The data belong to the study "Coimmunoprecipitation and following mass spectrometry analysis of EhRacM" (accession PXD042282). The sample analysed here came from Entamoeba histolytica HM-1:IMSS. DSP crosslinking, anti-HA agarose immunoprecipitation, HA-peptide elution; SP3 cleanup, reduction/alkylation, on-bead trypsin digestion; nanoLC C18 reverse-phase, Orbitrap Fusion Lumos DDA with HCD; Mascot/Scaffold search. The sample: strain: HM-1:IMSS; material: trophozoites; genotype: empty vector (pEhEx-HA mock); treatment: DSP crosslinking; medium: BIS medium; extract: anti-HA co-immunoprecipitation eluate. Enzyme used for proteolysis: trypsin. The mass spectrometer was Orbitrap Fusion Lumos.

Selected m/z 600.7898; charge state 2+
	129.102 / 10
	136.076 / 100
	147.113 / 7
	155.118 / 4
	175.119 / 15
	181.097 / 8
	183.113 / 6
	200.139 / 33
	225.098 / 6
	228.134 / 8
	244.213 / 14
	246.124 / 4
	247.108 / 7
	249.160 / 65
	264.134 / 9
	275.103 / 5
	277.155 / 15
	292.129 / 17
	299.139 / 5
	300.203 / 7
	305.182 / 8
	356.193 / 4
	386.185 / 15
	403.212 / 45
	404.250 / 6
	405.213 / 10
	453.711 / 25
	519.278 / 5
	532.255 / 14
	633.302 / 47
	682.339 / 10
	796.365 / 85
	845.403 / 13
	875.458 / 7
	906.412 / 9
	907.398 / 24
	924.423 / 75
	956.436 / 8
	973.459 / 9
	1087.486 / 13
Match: LYQYTEPMR (prob. 99%)
Calculated monoisotopic mass: 1199.5645 Da
Mass error: +0.5 ppm
Matched intensity: 75%
Cleavages seen: 7 of 8
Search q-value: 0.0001
Neutral mass: 1199.565 Da
Order not fixed by the main ion series: P7-M8
Peak annotations: 136.08 is immonium Y | 175.12 is y1 | 249.16 is a2 | 264.13 is internal YQ-CO | 277.16 is b2 | 292.13 is internal YQ | 386.19 is y3-NH3 | 403.21 is y3 | 405.21 is b3 | 453.71 is y7-H2O²⁺ | 532.26 is y4 | 633.30 is y5 | 796.37 is y6 | 906.41 is y7-H2O | 907.40 is y7-NH3 | 924.42 is y7 | 1087.49 is y8